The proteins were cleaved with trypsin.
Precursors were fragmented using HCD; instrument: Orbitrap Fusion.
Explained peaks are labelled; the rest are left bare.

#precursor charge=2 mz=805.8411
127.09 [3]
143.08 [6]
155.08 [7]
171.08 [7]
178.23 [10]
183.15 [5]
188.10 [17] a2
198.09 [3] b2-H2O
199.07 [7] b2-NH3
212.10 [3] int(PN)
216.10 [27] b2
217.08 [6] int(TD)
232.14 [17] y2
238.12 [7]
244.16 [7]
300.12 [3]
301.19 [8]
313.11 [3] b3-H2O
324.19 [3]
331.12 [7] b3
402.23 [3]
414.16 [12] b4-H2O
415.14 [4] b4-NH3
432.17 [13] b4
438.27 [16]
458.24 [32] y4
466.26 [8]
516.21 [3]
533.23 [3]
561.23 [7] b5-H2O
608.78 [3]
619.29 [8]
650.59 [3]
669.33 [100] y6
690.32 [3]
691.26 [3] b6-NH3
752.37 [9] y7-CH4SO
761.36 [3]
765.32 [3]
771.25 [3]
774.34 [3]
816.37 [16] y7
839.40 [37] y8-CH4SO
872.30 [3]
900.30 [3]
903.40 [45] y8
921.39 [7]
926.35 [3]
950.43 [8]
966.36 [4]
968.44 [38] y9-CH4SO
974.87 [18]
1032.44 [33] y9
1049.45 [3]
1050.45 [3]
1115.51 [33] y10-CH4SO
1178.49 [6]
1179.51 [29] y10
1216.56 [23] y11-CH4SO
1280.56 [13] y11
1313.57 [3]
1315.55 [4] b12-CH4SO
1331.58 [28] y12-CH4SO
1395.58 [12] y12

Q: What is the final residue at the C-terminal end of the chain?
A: The residue is arginine (R).

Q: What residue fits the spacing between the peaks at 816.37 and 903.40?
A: They sit 87.03 apart, and that matches serine (S) (residue mass 87.03).

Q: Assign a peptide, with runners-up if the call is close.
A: NTDTFESM[+15.9949]PNPEGR, probability 0.99

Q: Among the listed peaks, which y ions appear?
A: y2, y4, y6, y7, y8, y9, y10, y11 and y12.

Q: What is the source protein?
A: Receptor tyrosine-protein kinase erbB-2 (ERBB2, P04626), residues 275 to 288.